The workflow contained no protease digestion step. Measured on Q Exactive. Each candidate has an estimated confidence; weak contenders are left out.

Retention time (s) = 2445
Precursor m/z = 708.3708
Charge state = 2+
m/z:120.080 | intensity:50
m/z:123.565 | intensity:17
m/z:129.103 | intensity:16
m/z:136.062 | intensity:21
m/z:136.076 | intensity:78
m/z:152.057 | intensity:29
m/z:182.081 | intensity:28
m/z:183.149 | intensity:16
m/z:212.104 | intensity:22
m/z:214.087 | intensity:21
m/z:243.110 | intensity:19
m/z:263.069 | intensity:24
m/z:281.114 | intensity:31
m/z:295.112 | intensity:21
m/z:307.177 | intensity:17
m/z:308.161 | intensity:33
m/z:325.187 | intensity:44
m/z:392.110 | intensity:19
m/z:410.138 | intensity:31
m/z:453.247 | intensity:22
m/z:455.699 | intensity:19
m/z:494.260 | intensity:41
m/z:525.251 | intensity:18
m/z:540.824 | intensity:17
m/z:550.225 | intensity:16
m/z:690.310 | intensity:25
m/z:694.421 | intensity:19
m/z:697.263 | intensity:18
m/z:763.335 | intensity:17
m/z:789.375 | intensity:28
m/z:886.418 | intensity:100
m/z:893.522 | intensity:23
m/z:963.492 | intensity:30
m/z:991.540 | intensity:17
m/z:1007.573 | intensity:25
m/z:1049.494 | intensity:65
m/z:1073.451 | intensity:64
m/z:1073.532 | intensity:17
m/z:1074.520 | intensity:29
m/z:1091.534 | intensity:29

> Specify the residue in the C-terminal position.
Aspartate (D).

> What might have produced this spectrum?
NPIQKIQANQFD [high]

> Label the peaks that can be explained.
| m/z | ion |
|---|---|
| 120.080 | immonium F |
| 212.104 | b2 |
| 281.114 | y2 |
| 307.177 | b3-H2O |
| 308.161 | b3-NH3 |
| 325.187 | b3 |
| 453.247 | b4 |
| 694.421 | b6 |
| 893.522 | b8 |
| 963.492 | y8 |
| 1007.573 | b9 |
| 1073.532 | y9-H2O |
| 1074.520 | y9-NH3 |

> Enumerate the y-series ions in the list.
y2 and y8.